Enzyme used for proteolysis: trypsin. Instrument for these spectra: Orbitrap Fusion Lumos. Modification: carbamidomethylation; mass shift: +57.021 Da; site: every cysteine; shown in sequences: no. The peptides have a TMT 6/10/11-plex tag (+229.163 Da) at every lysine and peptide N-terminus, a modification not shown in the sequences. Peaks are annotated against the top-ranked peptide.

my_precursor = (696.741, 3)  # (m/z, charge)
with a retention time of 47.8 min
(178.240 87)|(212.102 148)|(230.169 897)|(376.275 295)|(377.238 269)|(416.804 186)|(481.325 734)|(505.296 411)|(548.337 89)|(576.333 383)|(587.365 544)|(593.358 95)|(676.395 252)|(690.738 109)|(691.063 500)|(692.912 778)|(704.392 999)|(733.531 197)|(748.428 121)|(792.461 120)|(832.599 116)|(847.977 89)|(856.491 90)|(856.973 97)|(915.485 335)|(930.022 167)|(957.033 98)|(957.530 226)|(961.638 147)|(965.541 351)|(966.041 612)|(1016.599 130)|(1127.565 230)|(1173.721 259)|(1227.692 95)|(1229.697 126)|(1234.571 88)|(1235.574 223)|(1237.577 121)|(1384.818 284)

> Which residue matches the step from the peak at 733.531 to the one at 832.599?
Observed 99.068, residue mass 99.068, matched to valine (V).

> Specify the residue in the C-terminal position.
K, that is, lysine.

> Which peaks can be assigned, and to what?
b4 704.392
intact tag 230.169
y8++ 692.912
y4++ 481.325
y6++ 587.365
p-NH3+++ 691.063
b2 505.296
b3 576.333
b6 915.485
y1 376.275
y8 1384.818
b1 377.238
y6 1173.721
a4 676.395
b8 1127.565
y2 733.531
y3++ 416.804
internal PN 212.102
y4 961.638
y9-NH3++ 748.428
y10++ 792.461
y3 832.599
p-H2O+++ 690.738
b11++ 856.973
y11++ 856.491
a3 548.337

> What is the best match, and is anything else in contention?
FQAQPNPDEVKK
P(correct): 0.99

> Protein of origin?
Nudix hydrolase domain-containing protein (NUDT7, A0ABI7WP96), residues 132 to 143.

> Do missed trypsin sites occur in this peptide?
Missed sites: 1, after K11.

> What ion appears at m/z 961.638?
The ion observed at m/z 961.638 is y4. It represents the last 4 residues (EVKK), charge 1+.

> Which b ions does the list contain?
b1, b2, b3, b4, b6, b8 and b11.